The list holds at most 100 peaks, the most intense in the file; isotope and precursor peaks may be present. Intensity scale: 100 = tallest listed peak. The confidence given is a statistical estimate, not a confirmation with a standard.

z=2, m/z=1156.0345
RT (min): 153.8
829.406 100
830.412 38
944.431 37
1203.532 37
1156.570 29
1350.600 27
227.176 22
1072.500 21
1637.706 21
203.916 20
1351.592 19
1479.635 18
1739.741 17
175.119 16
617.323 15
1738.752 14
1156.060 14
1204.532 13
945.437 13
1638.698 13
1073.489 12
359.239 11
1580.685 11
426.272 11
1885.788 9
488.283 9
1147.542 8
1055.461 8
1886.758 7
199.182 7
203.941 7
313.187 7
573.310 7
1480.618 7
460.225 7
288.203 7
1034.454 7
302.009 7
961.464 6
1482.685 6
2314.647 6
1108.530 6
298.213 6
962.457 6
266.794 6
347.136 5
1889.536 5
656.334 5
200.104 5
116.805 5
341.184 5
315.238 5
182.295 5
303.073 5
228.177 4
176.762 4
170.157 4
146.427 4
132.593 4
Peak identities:
y1: 175.119
y2: 288.203
y3: 359.239
y4: 488.283
y5: 617.323
y7: 829.406
y8: 944.431
y9: 1072.500
y10: 1203.532
y11: 1350.600
y12: 1479.635
y13: 1580.685
y14: 1637.706
y15: 1738.752
y16: 1885.788
b2: 227.176
b3: 298.213
b4: 426.272
b5: 573.310
b9: 961.464
b10: 1108.530
b13: 1482.685
y9-17: 1055.461
y18-17(2+): 1034.454
b6-18: 656.334
a2: 199.182
AQ internal: 200.104
LAQ internal: 313.187
AQM[+15.9949] internal: 347.136
LAQM[+15.9949] internal: 460.225
b2 iso1: 228.177
y7 iso1: 830.412
y8 iso1: 945.437
y10 iso1: 1204.532
y11 iso1: 1351.592
y14 iso1: 1638.698
y15 iso1: 1739.741
Likeliest peptide: ILAQM[+15.9949]TGTEFMQDPDEEALR - high, 99%
Modifications: oxidation on M5; Formula: C97H155N25O36S2; Theoretical neutral mass: 2310.0508 Da; Error: +1.6 ppm; Share of listed intensity explained: 77%; From protein: LIM domain-binding protein 3 (LDB3, O75112); Protein positions: 277-296; Residues whose order the peaks leave open: P14-D15

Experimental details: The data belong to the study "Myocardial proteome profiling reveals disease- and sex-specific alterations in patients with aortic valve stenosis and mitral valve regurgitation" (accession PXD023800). This one is from Homo sapiens. The protease here was trypsin. Ion dissociation was performed by HCD.